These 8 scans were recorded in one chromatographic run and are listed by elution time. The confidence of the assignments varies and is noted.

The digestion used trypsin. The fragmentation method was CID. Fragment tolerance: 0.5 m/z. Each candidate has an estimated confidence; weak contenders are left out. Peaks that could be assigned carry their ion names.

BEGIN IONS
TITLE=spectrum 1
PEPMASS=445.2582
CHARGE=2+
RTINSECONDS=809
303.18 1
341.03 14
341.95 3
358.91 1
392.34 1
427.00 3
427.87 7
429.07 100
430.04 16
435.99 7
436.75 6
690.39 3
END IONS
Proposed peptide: not identified

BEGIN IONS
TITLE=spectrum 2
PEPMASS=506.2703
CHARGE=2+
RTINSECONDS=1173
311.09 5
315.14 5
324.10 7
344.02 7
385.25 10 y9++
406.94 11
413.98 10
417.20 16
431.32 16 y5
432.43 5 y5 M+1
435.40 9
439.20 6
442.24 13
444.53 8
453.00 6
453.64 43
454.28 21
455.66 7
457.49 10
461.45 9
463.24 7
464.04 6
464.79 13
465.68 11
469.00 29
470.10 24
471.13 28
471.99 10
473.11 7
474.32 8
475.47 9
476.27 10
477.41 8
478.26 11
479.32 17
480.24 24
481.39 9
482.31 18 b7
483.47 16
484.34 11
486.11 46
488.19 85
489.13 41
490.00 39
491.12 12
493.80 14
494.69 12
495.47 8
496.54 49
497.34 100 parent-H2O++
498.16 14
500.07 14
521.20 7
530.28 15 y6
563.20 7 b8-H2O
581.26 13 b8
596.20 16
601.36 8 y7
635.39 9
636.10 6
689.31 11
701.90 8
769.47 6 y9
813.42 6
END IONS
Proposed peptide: GAGGPAAVGAAGR (0.85)
Mass error: +0.3 ppm
Cleavages seen: 4 of 12

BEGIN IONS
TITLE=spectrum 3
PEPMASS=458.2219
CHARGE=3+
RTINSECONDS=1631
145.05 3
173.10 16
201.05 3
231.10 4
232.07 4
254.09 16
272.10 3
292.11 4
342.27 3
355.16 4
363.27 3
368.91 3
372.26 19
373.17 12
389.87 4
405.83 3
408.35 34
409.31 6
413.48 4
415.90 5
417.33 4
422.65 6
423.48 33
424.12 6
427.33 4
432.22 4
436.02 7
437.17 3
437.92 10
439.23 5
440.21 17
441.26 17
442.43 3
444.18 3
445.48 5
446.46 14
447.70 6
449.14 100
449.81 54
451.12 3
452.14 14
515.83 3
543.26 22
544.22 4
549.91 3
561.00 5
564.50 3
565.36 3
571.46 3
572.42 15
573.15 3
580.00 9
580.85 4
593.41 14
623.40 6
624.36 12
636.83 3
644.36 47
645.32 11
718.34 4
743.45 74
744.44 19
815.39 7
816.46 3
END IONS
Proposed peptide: unknown

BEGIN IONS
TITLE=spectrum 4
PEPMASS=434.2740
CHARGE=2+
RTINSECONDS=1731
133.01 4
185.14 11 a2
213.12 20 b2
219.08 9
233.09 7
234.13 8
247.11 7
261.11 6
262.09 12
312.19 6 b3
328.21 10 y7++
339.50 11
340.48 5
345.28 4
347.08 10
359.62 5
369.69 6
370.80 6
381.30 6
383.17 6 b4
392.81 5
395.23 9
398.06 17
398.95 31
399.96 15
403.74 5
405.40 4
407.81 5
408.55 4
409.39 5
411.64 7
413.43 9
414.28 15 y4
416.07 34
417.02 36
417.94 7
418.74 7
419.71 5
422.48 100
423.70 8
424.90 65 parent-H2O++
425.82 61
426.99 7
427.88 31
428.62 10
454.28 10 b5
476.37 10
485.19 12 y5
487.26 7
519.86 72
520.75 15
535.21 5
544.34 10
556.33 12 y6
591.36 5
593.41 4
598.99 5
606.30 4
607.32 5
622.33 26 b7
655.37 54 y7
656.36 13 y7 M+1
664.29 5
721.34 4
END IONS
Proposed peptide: IVVAAPAAR (0.60); LVVAVNPR (0.05)

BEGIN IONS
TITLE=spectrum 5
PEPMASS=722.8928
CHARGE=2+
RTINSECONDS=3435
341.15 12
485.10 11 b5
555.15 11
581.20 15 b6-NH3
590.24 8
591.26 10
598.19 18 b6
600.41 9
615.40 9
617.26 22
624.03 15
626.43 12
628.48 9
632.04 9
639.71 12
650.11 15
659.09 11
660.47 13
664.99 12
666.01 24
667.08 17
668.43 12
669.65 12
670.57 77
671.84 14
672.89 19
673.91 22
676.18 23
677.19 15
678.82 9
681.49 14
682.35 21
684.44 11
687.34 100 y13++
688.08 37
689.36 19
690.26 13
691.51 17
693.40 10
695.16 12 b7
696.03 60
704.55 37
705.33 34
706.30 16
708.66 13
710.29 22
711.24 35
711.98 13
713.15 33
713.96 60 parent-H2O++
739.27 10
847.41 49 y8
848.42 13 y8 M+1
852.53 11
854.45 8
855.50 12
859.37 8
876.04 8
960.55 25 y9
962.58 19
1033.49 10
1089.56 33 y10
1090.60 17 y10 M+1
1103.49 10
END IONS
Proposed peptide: ANAVELPQVAFTGK (0.40)

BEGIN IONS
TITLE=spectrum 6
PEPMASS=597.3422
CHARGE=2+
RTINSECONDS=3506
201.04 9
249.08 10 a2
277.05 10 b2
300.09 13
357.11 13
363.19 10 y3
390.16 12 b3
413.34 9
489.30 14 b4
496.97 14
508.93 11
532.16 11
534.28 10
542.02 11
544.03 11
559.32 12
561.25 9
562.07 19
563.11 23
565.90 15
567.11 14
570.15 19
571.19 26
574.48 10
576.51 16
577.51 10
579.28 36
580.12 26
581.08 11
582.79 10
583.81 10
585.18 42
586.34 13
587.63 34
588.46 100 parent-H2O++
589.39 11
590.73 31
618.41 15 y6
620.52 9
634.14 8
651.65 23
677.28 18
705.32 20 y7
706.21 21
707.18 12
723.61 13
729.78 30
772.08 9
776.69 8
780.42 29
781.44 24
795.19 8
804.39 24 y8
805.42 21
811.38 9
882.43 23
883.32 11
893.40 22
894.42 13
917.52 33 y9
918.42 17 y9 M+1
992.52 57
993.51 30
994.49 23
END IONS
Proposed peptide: LYIVSALADTK (0.65)

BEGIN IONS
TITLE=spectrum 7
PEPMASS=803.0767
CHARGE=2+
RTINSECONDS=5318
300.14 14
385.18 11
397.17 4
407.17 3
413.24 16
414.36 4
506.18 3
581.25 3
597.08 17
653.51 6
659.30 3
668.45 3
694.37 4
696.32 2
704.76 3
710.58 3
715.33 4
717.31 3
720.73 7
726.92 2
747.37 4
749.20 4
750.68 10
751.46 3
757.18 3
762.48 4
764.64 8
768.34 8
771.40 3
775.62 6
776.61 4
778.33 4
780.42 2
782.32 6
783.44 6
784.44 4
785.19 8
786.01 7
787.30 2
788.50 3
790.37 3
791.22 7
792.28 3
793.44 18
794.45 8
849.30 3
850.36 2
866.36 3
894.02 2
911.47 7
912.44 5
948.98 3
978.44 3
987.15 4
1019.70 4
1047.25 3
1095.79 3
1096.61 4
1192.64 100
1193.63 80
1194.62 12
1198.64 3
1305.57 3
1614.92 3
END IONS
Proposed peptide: unassigned

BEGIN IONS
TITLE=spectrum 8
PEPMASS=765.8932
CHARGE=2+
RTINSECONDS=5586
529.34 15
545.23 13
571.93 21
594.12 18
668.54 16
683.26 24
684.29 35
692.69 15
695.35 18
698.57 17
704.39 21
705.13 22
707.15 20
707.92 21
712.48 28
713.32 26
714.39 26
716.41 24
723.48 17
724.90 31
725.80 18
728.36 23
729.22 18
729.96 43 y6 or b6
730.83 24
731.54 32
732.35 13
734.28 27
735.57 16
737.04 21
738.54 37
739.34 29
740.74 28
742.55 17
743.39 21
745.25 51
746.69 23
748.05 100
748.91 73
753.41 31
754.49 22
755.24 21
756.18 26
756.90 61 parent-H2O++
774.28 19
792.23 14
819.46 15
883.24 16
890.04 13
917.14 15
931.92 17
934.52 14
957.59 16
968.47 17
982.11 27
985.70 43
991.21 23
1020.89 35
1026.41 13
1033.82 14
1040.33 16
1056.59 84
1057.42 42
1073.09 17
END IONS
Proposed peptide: EQRMGQAQTRTPK (0.25)